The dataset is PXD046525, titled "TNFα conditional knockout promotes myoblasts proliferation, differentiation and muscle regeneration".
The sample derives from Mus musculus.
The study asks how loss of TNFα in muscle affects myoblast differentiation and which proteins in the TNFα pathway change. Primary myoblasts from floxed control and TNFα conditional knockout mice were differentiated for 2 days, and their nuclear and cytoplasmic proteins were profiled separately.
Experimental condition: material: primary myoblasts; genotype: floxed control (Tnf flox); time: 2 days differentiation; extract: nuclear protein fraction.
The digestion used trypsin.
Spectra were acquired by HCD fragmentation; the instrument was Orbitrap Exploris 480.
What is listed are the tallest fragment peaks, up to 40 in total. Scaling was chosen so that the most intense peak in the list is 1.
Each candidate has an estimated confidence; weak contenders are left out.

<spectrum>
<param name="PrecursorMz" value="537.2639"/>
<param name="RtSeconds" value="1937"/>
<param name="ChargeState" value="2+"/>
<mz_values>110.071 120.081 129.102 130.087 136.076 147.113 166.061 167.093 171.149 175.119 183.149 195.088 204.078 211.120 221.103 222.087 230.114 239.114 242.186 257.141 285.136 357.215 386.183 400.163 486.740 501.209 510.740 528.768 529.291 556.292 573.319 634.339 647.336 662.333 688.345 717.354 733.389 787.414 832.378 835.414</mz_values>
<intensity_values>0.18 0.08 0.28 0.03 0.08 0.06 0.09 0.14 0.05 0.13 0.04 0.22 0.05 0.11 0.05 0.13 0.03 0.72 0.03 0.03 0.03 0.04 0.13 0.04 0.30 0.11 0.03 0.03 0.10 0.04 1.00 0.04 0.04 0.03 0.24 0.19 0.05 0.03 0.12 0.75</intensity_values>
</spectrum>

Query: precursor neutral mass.
1072.513 Da, from (m/z − 1.00728) × 2.

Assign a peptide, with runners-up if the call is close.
{"THFDPMGIR": 0.99}

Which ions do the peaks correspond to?
y1 at 175.119 | y5 at 573.319 | y6 at 688.345 | y7 at 835.414 | y8(2+) at 486.740 | b2 at 239.114 | b3 at 386.183 | b4 at 501.209 | y5-NH3 at 556.292 | b2-H2O at 221.103 | a2 at 211.120 | internal HF-CO at 257.141 | internal HF at 285.136 | internal HFD at 400.163 | immonium H at 110.071 | immonium F at 120.081